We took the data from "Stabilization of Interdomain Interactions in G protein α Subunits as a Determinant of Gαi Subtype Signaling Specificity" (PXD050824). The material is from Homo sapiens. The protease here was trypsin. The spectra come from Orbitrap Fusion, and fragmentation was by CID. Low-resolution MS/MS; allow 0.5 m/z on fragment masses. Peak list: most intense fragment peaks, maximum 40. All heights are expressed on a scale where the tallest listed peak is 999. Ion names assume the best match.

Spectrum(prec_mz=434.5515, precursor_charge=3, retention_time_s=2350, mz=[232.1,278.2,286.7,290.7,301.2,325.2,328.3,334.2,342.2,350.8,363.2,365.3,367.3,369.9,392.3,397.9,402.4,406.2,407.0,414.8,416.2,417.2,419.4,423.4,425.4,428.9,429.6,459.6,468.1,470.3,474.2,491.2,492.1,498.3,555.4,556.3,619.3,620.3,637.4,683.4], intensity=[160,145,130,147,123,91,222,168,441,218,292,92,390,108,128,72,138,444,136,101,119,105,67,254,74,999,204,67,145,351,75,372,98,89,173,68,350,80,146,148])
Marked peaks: 232.1: y2 | 278.2: b3(2+) | 342.2: b4(2+) | 363.2: y3 | 367.3: b1 | 406.2: b5(2+) | 428.9: precursor-H2O(3+) | 470.3: a2 or b6(2+) | 474.2: y4-NH3 | 491.2: y4 | 492.1: y4 M+1 | 498.3: b2 | 555.4: b3 | 556.3: b3 M+1 | 619.3: y5 | 620.3: y5 M+1 | 683.4: b4
Candidates:
* (+229.16)-HMGQQQMGR 0.99
PTMs: a TMT 6/10/11-plex tag on the N-terminus
Precursor error: -0.4 ppm
Bond coverage: 7 of 8
Protein: Cell surface hyaluronidase CEMIP2 (CEMIP2, Q9UHN6)
Location: 538-546
Species: Homo sapiens
Residues the ladder does not order: G8-R9